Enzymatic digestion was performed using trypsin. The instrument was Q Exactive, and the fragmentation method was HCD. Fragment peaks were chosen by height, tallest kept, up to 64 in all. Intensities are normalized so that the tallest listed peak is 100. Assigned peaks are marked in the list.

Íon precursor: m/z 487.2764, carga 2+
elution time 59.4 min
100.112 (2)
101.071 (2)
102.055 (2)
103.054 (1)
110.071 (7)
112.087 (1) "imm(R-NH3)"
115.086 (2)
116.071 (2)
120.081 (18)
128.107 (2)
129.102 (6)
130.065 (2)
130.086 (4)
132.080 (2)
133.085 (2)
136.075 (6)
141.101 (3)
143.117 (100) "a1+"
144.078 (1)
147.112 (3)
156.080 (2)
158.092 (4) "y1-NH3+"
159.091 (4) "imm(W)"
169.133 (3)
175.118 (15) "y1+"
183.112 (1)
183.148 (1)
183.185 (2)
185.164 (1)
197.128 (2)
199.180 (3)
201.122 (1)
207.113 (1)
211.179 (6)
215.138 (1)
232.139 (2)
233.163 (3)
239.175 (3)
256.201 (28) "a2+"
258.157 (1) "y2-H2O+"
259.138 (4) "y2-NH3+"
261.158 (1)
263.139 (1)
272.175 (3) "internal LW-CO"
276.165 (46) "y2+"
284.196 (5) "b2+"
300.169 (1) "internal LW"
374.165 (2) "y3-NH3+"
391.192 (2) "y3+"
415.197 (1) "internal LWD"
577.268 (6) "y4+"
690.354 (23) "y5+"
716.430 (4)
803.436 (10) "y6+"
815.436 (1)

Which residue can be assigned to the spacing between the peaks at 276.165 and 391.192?
Measured gap 115.027 versus residue mass 115.027: a match to aspartate (D).

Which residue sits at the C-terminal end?
Residue: arginine (R).

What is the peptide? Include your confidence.
(+57.02)-ILLWDTR - 90%